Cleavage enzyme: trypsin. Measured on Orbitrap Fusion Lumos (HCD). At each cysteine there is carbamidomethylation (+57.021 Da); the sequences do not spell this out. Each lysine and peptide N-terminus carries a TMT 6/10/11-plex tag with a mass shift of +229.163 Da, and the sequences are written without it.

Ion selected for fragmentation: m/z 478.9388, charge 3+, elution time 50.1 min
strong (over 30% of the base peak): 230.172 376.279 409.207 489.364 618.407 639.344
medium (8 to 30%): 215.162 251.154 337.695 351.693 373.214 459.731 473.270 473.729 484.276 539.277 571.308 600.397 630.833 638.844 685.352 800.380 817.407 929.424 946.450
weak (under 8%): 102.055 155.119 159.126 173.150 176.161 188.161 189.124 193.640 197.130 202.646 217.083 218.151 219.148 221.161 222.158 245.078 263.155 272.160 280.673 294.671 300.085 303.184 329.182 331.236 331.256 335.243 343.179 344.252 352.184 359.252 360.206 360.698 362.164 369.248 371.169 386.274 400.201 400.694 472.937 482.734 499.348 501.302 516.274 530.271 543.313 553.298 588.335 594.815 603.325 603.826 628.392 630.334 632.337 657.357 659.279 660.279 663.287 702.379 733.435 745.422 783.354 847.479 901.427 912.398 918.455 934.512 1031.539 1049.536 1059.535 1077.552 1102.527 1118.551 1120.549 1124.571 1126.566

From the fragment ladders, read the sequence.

The precursor m/z of 478.9388 at charge 3+ translates to a neutral mass of 1433.795 Da.

Stepping through the y ions from the C-terminus, beginning from water plus a proton (19.018):
y1 376.279: +357.261 = K(+229.16)
y2 489.364: +113.085 = L/I
y3 618.407: +129.043 = E
y4 733.435: +115.028 = D
y5 847.479: +114.044 = N
y6 934.512: +87.033 = S
y7 1049.536: +115.024 = D
The gap from the last y ion to the whole peptide (MH+) is 385.27, which corresponds to R with the terminal +229.16

b ladder from the N-terminus, baseline proton = 1.007:
b1 386.274: +385.267 = R with the terminal +229.16
b2 501.302: +115.028 = D
b3 588.335: +87.033 = S
b4 702.379: +114.044 = N
b5 817.407: +115.028 = D
b6 946.450: +129.043 = E
b7 1059.535: +113.085 = L/I
The gap from the last b ion to the whole peptide (MH+, less water) is 357.26, which corresponds to K(+229.16)

The peptide in the match is RDSNDELK, at 1433.788 Da by calculation. The ladders do not distinguish L from I.

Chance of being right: 99%
Peak identities: y1 at 376.279; y2 at 489.364; y3 at 618.407; y4 at 733.435; y5 at 847.479; y6 at 934.512; y7 at 1049.536; b1 at 386.274; b1²⁺ at 193.640; b2 at 501.302; b2²⁺ at 251.154; b3 at 588.335; b3²⁺ at 294.671; b4 at 702.379; b4²⁺ at 351.693; b5 at 817.407; b5²⁺ at 409.207; b6 at 946.450; b6²⁺ at 473.729; b7 at 1059.535; b7²⁺ at 530.271; y1-NH3 at 359.252; y3-H2O at 600.397; y7-H2O²⁺ at 516.274; b2-NH3 at 484.276; b3-NH3 at 571.308; b4-NH3 at 685.352; b4-NH3²⁺ at 343.179; b5-NH3 at 800.380; b5-H2O²⁺ at 400.201; b5-NH3²⁺ at 400.694; b6-NH3 at 929.424; a6 at 918.455; a7 at 1031.539; parent-H2O³⁺ at 472.937; parent-NH3³⁺ at 473.270; int DE-CO at 217.083; int DE at 245.078; immonium E at 102.055; intact tag at 230.172